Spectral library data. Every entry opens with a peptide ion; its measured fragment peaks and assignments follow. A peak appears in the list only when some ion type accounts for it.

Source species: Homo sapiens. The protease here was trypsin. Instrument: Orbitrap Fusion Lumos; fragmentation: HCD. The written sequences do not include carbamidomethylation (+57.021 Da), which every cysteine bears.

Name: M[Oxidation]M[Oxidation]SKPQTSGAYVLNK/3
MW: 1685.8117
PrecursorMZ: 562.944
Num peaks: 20
147.112 35 y(1)
231.079 26 b(2)-64
261.155 63 y(2)
295.077 32 b(2)
374.239 68 y(3)
473.307 41 y(4)
526.231 27 b(10)^2
541.611 34 precursor-64^3
541.944 59 precursor-64^3 isotope
589.311 36 y(11)^2
607.762 26 b(11)^2
608.263 31 b(11)^2 isotope
636.369 66 y(5)
696.876 42 y(13)^2
697.377 67 y(13)^2 isotope
764.428 100 y(7)
851.459 76 y(8)
952.505 43 y(9)
1051.455 24 b(10)
1177.619 31 y(11)
Probability correct: 0.99

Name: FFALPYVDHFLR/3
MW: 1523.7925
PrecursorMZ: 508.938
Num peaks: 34
136.075 3 Y immonium
157.133 10 internal-AL-28
175.119 4 y(1)
183.149 1 internal-LP-28
185.128 3 internal-AL
191.118 2 internal-FA-28
211.144 1 internal-LP
219.113 8 internal-FA
233.128 13 internal-PY-28
261.123 13 internal-PY
267.149 40 a(2)
286.669 1 y(4)^2
288.203 1 y(2)
295.144 16 b(2)
332.198 2 internal-FAL
344.182 1 y(5)^2
360.191 4 internal-PYV
366.181 8 b(3)
393.717 2 y(6)^2
435.271 4 y(3)
475.216 3 internal-PYVD
475.248 9 y(7)^2
514.769 2 y(8)-18^2
523.774 100 y(8)^2
571.308 2 y(9)-18^2
572.330 18 y(4)
580.316 12 y(9)^2
612.279 2 internal-PYVDH
615.835 3 y(10)^2
687.357 20 y(5)
786.425 28 y(6)
949.487 22 y(7)
1046.540 51 y(8)
1159.624 2 y(9)
Probability correct: 0.99